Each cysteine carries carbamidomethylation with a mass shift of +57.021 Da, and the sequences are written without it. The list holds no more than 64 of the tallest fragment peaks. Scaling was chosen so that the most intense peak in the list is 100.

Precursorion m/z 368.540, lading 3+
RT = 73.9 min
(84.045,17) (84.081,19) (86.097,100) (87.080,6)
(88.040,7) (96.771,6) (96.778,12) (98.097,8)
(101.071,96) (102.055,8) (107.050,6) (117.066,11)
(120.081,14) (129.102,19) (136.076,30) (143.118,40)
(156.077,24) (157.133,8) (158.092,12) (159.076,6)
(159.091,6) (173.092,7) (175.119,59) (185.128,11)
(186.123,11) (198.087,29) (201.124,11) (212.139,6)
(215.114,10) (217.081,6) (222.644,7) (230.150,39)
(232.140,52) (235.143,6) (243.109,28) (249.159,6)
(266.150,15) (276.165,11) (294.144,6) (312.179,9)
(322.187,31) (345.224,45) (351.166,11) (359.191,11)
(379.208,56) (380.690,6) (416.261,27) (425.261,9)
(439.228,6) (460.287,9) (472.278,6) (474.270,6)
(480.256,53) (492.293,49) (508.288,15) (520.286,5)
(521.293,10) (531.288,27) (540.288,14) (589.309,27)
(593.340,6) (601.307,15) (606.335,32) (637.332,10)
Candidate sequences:
  TKEITDALGR (prob. 0.99)
Modifications: none | Intensity explained: 36% | Observed mass: 1102.598 Da
Ion assignments:
y1 175.119
y2 232.140
y3 345.224
y4 416.261
y5 531.288
y5²⁺ 266.150
b2 230.150
b3 359.191
b4 472.278
y1-NH3 158.092
y2-NH3 215.114
b2-H2O 212.139
E-H2O immonium 84.045
K-NH3 immonium 84.081
L/I immonium 86.097
D immonium 88.040
E immonium 102.055

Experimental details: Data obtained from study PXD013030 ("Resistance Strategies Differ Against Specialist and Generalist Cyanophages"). Experimental condition: organism: Synechococcus; treatment: cyanophage infection. enzyme=trypsin. Instrument used: Q Exactive. Fragmentation used: HCD.